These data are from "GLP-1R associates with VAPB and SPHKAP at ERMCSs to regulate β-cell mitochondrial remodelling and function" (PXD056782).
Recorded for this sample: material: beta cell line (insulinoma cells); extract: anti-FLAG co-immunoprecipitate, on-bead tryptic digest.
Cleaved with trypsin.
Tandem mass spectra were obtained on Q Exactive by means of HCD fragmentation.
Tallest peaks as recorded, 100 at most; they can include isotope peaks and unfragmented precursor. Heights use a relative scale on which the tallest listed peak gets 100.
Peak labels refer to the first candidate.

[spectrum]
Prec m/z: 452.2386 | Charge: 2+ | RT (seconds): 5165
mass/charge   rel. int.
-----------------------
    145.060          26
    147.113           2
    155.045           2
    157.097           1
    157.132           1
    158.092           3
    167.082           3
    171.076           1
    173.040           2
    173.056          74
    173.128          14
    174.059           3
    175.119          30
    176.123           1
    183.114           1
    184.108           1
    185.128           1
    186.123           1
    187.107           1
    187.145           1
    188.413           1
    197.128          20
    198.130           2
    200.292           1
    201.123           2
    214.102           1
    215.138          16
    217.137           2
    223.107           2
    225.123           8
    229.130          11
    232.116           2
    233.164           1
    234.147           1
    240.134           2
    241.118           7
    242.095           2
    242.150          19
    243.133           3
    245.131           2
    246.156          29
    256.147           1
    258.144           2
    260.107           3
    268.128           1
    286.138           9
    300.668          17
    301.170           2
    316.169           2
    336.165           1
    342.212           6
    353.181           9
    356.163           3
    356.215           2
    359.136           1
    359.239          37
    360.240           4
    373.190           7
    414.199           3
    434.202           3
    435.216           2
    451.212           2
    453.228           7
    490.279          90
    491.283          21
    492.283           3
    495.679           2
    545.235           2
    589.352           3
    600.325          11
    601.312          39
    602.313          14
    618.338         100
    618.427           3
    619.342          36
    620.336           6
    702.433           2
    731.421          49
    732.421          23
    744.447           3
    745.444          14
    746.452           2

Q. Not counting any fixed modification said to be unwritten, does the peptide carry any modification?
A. Yes. On the peptide: carbamylation on the N-terminus.

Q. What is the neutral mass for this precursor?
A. With 1.00728 as the proton mass, (m/z − 1.00728) × 2 = 902.463 Da.

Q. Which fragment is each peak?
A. [(618.338, "y5"), (490.279, "y4"), (173.056, "b1"), (731.421, "y6"), (601.312, "y5-17"), (359.239, "y3"), (619.342, "y5 isotope"), (175.119, "y1"), (246.156, "y2"), (145.060, "a1"), (732.421, "y6 isotope"), (491.283, "y4 isotope"), (242.150, "internal IQ"), (602.313, "y5-17 isotope"), (229.130, "y2-17"), (286.138, "b2"), (373.190, "internal IQM"), (342.212, "y3-17"), (360.240, "y3 isotope"), (174.059, "b1 isotope"), (260.107, "internal QM"), (158.092, "y1-17"), (492.283, "y4 2nd isotope"), (414.199, "b3"), (245.131, "internal ML"), (217.137, "internal ML-28"), (258.144, "a2"), (545.235, "b4"), (316.169, "internal MLA"), (157.132, "internal LA-28"), (268.128, "b2-18"), (176.123, "y1 isotope"), (185.128, "internal LA")]

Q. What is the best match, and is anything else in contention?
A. {"(+43.01)-EIQMLAR": "90%"}

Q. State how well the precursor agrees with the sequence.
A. Error -1.9 ppm vs. calculated m/z 452.2395.

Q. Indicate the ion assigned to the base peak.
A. At m/z 618.338: y5, corresponding to the last 5 residues (QMLAR), charge 1+.

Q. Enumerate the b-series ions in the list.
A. b1, b2, b3 and b4.